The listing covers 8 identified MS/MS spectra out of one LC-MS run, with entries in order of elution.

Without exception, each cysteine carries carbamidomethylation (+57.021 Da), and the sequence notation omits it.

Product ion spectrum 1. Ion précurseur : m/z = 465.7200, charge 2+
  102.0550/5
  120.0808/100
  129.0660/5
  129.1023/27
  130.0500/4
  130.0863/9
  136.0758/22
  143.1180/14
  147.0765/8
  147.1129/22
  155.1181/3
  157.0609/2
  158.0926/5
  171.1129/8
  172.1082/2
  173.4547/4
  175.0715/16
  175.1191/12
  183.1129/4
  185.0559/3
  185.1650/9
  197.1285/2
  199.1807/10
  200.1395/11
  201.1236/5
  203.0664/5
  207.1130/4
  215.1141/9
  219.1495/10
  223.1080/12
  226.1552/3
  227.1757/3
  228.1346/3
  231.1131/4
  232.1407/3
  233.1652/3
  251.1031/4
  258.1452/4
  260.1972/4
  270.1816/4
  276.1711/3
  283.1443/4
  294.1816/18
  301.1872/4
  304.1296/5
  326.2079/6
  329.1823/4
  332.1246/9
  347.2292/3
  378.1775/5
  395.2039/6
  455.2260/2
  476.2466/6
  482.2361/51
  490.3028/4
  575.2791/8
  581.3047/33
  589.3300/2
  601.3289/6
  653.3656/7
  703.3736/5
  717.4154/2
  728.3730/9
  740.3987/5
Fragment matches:
175.1191: y1
232.1407: y2
395.2039: y3
482.2361: y4
581.3047: y5
728.3730: y6
203.0664: b2
158.0926: y1-17
215.1141: y2-17
378.1775: y3-17
185.0559: b2-18
332.1246: b3-18
175.0715: a2
223.1080: int(SY-28)
251.1031: int(SY)
120.0808: imm(F)
136.0758: imm(Y)
Interpretation: DSFVSYGR
Chance of being right: 0.99

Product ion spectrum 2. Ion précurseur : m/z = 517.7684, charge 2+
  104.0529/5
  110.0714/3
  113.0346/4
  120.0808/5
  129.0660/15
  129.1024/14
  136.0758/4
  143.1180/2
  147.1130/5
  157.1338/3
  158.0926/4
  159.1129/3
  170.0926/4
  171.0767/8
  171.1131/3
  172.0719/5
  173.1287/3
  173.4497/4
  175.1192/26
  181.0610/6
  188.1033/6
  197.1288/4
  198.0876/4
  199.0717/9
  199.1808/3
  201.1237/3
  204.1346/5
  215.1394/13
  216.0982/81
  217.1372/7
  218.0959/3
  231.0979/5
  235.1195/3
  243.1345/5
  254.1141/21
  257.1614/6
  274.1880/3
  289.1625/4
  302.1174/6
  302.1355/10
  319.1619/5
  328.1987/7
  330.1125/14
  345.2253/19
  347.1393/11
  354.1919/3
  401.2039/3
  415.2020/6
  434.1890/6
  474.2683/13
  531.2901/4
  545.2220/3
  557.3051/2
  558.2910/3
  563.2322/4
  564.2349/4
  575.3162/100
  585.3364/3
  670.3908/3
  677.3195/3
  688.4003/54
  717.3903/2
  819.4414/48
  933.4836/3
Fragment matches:
175.1192: y1
274.1880: y2
345.2253: y3
474.2683: y4
575.3162: y5
688.4003: y6
819.4414: y7
933.4836: y8
216.0982: b2
347.1393: b3
158.0926: y1-17
257.1614: y2-17
328.1987: y3-17
557.3051: y5-18
558.2910: y5-17
670.3908: y6-18
198.0876: b2-18
199.0717: b2-17
330.1125: b3-17
188.1033: a2
143.1180: int(AV-28)
171.1131: int(AV)
197.1288: int(IT-18)
215.1394: int(IT)
231.0979: int(TE)
302.1355: int(TEA)
401.2039: int(TEAV)
104.0529: imm(M)
Interpretation: TNMITEAVR
Chance of being right: 0.99

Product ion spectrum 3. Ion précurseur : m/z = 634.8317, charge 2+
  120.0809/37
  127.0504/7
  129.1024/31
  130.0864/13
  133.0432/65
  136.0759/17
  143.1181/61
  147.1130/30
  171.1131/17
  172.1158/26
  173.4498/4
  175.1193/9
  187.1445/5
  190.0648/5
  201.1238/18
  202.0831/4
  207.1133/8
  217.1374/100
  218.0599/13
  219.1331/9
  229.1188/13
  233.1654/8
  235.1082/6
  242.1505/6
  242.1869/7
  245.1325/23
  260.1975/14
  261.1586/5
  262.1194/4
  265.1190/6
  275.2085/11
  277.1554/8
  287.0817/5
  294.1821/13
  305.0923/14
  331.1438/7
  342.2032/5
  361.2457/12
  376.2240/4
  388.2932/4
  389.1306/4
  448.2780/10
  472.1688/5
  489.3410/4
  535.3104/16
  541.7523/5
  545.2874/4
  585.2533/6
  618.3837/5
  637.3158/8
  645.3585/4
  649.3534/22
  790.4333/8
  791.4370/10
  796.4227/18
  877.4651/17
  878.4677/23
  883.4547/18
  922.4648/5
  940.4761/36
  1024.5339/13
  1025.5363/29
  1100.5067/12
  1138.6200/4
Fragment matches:
147.1130: y1
275.2085: y2
388.2932: y3
489.3410: y4
618.3837: y5
790.4333: y7
877.4651: y8
1024.5339: y9
245.1325: b2
129.1024: y1-18
130.0864: y1-17
217.1374: a2
389.1306: int(SGDE)
120.0809: imm(F)
Interpretation: MLFSGDETLKK
Chance of being right: 0.99
Further peaks fit a co-eluting peptide: GLCGSFNSSTLK (2+), giving b2 171.1131, y2 260.1975, b3 331.1438, y3 361.2457, y4 448.2780, y5 535.3104, y6 649.3534, y7 796.4227, y8 883.4547, y9 940.4761, y10 1100.5067

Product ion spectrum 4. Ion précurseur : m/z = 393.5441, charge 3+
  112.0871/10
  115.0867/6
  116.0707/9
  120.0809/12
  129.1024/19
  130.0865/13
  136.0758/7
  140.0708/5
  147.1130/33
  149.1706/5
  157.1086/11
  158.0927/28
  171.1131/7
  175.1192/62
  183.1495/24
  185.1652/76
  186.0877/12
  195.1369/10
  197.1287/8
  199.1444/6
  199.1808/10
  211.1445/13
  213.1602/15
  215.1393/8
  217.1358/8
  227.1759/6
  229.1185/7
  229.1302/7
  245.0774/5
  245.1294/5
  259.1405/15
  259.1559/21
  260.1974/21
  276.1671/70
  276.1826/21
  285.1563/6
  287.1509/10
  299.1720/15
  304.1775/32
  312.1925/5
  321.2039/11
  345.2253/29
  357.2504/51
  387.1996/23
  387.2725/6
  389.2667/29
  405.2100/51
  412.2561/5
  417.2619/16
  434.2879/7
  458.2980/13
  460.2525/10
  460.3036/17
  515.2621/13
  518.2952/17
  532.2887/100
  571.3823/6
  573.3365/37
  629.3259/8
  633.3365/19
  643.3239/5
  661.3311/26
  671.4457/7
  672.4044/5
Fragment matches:
175.1192: y1
276.1671: y2
405.2100: y3
518.2952: y4
304.1775: b2
417.2619: b3
532.2887: b4
661.3311: b5
157.1086: y1-18
158.0927: y1-17
259.1405: y2-17
387.1996: y3-18
629.3259: y5-18
287.1509: b2-17
515.2621: b4-17
643.3239: b5-18
276.1826: a2
389.2667: a3
633.3365: a5
229.1185: int(ID)
245.0774: int(DE)
112.0871: imm(R-17)
120.0809: imm(F)
Interpretation: RFIDELETR
Chance of being right: 0.99

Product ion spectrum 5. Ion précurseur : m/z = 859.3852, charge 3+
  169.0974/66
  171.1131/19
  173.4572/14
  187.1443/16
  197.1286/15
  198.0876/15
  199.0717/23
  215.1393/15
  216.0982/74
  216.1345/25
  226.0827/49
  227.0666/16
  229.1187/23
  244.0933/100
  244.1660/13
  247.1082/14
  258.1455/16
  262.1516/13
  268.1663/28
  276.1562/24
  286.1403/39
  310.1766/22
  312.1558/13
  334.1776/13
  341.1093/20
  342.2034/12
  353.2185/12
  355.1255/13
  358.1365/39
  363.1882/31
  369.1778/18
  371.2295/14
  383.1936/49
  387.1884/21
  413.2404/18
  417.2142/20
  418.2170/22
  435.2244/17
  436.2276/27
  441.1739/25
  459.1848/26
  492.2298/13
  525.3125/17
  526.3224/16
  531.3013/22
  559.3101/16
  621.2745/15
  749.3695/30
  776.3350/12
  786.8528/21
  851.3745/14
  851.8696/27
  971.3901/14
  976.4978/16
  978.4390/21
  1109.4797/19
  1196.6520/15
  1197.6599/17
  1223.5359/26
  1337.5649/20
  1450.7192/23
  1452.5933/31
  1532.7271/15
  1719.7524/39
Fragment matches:
276.1562: y2
363.1882: y3
492.2298: y4
621.2745: y5
749.3695: y6
978.4390: y8
1109.4797: y9
1337.5649: y11
1452.5933: y12
776.3350: y13^2
1719.7524: y15
244.0933: b2
358.1365: b3
459.1848: b4
258.1455: y2-18
851.3745: y15-18^2
851.8696: y15-17^2
226.0827: b2-18
227.0666: b2-17
341.1093: b3-17
441.1739: b4-18
216.0982: a2
169.0974: int(PA)
171.1131: int(GI)
187.1443: int(TL-28)
197.1286: int(TL-18)
215.1393: int(TL)
216.1345: int(SK)
229.1187: int(LD)
268.1663: int(GIP)
286.1403: int(LDG)
369.1778: int(KEE-18)
383.1936: int(DGIP)
387.1884: int(KEE)
Interpretation: NENTLDGIPAVDNNMNDKEESKE
Chance of being right: 0.99

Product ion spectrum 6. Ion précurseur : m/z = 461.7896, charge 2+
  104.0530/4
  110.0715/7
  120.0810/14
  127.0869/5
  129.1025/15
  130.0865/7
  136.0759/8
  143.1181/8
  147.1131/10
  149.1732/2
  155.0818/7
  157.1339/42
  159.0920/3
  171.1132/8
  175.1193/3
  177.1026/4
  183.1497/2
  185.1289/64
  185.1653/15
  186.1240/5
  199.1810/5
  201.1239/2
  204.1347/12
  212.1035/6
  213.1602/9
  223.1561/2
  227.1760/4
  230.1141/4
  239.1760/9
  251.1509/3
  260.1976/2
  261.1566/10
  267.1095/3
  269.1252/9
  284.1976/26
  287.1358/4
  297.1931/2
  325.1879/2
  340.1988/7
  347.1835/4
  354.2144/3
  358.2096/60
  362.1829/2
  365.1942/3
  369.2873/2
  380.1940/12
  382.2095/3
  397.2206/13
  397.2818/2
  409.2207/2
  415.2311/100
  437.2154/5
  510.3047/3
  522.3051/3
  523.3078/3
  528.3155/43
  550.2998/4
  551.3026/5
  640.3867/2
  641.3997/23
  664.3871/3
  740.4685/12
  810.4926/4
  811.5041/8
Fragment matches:
147.1131: y1
260.1976: y2
171.1132: b2
284.1976: b3
550.2998: b5
129.1025: y1-18
130.0865: y1-17
143.1181: a2
522.3051: a5
110.0715: imm(H)
Interpretation: LGLEHILK
Chance of being right: 0.90

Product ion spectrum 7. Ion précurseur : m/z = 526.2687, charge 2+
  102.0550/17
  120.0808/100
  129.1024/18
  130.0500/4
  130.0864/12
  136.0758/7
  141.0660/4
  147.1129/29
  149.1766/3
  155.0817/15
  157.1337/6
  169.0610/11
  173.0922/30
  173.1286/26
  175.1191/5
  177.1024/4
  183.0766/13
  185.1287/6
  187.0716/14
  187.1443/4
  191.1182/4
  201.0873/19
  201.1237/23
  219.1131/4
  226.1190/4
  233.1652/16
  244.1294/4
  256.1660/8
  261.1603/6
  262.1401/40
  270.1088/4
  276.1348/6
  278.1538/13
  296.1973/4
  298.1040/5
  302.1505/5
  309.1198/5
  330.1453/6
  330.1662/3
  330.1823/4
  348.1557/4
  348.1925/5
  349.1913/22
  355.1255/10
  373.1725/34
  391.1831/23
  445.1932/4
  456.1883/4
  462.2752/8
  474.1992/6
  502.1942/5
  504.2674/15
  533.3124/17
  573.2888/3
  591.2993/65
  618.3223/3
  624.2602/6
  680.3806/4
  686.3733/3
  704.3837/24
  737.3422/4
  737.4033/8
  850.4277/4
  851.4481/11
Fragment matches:
147.1129: y1
262.1401: y2
391.1831: y3
504.2674: y4
591.2993: y5
704.3837: y6
851.4481: y7
201.0873: b2
348.1557: b3
129.1024: y1-18
130.0864: y1-17
244.1294: y2-18
373.1725: y3-18
573.2888: y5-18
686.3733: y6-18
183.0766: b2-18
330.1453: b3-18
102.0550: a1
173.0922: a2
173.1286: int(LS-28)
191.1182: int(AF-28)
201.1237: int(LS)
219.1131: int(AF)
233.1652: int(FL-28)
261.1603: int(FL)
330.1662: int(SIE)
330.1823: int(FLS-18)
348.1925: int(FLS)
445.1932: int(SIED)
120.0808: imm(F)
Interpretation: EAFLSIEDK
Chance of being right: 0.99

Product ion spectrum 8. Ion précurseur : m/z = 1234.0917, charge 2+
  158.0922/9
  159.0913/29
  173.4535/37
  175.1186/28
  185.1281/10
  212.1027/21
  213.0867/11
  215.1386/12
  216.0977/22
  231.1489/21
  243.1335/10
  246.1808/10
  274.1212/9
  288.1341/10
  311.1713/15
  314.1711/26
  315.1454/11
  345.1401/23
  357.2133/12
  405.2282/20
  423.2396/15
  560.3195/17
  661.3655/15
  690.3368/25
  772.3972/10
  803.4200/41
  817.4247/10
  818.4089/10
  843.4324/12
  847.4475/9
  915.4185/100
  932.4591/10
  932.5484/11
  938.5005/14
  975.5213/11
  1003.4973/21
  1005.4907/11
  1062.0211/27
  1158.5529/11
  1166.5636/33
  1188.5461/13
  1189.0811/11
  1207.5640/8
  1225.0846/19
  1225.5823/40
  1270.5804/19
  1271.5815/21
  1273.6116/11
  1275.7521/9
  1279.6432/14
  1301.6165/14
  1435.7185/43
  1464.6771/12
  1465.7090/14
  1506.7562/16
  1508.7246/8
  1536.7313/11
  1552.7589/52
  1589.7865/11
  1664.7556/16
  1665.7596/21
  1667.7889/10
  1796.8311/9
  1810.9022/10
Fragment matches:
175.1186: y1
690.3368: y6
803.4200: y7
932.4591: y8
1003.4973: y9
1166.5636: y10
1279.6432: y11
1552.7589: y13
1667.7889: y14
1796.8311: y15
1005.4907: y17^2
1062.0211: y18^2
216.0977: b2
345.1401: b3
915.4185: b8
1301.6165: b11
1464.6771: b12
1664.7556: b14
158.0922: y1-17
1273.6116: a11
1225.0846: precursor-18^2
1225.5823: precursor-17^2
215.1386: int(EL-28)
243.1335: int(EL)
274.1212: int(SW)
314.1711: int(AEI)
159.0913: imm(W)
1665.7596: b14 M+1
Interpretation: SQELGREDSWIYAEIGQCLGR
Chance of being right: 0.99

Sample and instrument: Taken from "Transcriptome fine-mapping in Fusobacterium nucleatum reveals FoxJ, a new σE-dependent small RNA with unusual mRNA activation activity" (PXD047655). This sample is of Fusobacterium nucleatum subsp. nucleatum ATCC 23726 origin. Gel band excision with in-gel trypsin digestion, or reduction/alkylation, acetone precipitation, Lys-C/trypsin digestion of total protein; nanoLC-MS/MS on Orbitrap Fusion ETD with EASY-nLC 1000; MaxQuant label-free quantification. Sample details: strain: ATCC 23726; material: cells; genome: NZ_CP028109.1. Cleavage enzyme: trypsin. MS instrument: Orbitrap Fusion | fragmentation: HCD.